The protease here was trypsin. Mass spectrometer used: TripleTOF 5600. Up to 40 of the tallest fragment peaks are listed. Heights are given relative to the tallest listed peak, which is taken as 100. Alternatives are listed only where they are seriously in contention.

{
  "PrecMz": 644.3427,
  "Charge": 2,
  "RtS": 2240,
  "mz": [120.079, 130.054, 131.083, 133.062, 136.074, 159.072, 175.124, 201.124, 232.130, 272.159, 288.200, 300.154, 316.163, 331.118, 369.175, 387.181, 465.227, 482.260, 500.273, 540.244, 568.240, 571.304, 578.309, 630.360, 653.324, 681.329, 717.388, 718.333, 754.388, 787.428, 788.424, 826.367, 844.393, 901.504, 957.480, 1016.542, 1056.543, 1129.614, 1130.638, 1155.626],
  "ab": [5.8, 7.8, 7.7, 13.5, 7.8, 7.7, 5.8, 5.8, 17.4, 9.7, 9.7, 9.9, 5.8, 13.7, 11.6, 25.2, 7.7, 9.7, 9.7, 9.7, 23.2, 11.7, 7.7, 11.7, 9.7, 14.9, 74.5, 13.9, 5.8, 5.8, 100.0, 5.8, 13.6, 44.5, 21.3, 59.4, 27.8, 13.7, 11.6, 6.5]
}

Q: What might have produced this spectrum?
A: SALDLASNEVIR
ID confidence: fairly high

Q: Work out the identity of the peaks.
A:
288.200 y2
630.360 y5
717.388 y6
788.424 y7
901.504 y8
1016.542 y9
1129.614 y10
159.072 b2
272.159 b3
387.181 b4
500.273 b5
571.304 b6
369.175 b4-H2O
482.260 b5-H2O
131.083 a2
300.154 internal-ALD